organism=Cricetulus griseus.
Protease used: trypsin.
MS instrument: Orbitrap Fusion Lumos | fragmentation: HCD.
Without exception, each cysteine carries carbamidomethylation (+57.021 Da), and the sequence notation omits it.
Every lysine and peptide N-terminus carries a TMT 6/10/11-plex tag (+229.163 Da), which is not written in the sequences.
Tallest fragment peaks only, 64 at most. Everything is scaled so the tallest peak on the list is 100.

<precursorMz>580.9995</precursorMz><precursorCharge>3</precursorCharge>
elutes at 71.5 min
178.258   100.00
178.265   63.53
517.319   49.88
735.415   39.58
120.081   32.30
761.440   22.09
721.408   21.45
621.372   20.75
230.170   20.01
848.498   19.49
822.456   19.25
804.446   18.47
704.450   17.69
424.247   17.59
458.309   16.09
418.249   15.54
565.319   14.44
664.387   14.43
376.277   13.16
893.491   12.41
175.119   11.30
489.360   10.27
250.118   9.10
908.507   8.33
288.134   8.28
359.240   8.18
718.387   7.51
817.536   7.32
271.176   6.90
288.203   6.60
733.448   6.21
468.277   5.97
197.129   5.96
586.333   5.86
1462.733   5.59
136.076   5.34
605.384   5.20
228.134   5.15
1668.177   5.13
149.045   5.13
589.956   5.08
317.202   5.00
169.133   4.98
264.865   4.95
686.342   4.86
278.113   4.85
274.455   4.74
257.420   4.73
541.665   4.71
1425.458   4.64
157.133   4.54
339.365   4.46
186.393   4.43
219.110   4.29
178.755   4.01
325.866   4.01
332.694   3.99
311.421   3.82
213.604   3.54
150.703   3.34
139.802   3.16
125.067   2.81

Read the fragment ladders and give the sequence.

For the precursor at m/z 580.9995 in charge state 3+, the neutral mass is 1739.977 Da.

We read the y series from the C-terminus, starting from water plus a proton (19.018):
y1 175.119: +156.101 = R
y2 288.203: +113.084 = L/I
y3 359.240: +71.037 = A
y4 458.309: +99.069 = V
y5 621.372: +163.063 = Y
y6 735.415: +114.043 = N
y7 848.498: +113.083 = L/I
Interval from the last y ion to the full peptide (MH+): 892.49 = an open gap

Stepping through the b ions from the N-terminus, beginning from a proton (1.007):
b1 317.202: +316.195 = S with the terminal +229.16
b2 418.249: +101.047 = T
b3 517.319: +99.070 = V
b4 664.387: +147.068 = F
b5 721.408: +57.021 = G
b6 822.456: +101.048 = T
b7 893.491: +71.035 = A

Peptide match STVFGTALNYVALR; calc. mass 1739.977 Da. The ladders do not distinguish L from I.

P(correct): 0.99
Identified fragments: 120.08 [immonium F] | 136.08 [immonium Y] | 175.12 [y1] | 228.13 [int LN] | 230.17 [tag ion] | 250.12 [int NY-CO] | 271.18 [y2-NH3] | 278.11 [int NY] | 288.20 [y2] | 317.20 [b1] | 359.24 [y3] | 418.25 [b2] | 458.31 [y4] | 517.32 [b3] | 621.37 [y5] | 664.39 [b4] | 718.39 [y6-NH3] | 721.41 [b5] | 735.42 [y6] | 804.45 [b6-H2O] | 822.46 [b6] | 848.50 [y7] | 893.49 [b7]